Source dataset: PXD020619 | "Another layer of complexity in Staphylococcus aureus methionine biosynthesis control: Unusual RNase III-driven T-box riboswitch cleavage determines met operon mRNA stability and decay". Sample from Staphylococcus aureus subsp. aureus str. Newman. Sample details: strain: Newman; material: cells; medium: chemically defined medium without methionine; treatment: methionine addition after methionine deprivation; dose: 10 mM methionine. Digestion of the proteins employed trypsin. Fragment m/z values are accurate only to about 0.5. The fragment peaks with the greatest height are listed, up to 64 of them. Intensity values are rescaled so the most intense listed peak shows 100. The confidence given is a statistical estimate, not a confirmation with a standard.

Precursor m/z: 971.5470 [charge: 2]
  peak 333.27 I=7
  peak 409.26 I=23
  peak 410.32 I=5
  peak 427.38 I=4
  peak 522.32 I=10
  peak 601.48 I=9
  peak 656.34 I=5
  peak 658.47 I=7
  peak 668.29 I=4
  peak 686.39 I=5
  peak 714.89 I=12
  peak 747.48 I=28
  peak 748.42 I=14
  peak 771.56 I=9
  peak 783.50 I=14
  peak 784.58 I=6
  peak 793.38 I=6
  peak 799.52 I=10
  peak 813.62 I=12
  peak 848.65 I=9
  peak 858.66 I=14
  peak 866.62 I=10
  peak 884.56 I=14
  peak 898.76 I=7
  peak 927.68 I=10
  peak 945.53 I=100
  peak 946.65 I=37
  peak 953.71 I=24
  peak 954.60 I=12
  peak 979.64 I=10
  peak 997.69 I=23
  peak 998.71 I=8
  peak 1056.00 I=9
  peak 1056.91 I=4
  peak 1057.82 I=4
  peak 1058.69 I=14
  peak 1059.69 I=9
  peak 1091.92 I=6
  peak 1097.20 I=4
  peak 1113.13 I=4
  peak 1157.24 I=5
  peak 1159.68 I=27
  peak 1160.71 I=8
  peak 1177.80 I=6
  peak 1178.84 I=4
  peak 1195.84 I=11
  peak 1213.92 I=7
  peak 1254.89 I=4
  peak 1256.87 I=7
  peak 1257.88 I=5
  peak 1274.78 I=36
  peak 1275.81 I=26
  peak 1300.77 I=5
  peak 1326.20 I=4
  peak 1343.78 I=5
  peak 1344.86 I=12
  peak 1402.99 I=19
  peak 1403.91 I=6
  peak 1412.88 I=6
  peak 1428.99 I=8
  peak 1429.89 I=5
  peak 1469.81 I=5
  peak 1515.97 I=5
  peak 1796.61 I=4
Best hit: (+26)-ISLSIKDTLPTPFENIK (leaning, 75%)
Neutral mass: 1941.079 Da
Assignments:
409.26,b4-H2O+
427.38,b4+
522.32,b5-H2O+
747.48,y6+
748.42,y6+ 13C
783.50,b7+
784.58,b7+ 13C
848.65,y7+
858.66,y15++
866.62,b8-H2O+
884.56,b8+
898.76,b16++
945.53,y8+
946.65,y8+ 13C
979.64,b9-H2O+
997.69,b9+
998.71,b9+ 13C
1058.69,y9+
1059.69,y9+ 13C
1159.68,y10+
1160.71,y10+ 13C
1177.80,b11-H2O+
1195.84,b11+
1256.87,y11-H2O+
1257.88,y11-H2O+ 13C
1274.78,y11+
1402.99,y12+
1403.91,y12+ 13C
1515.97,y13+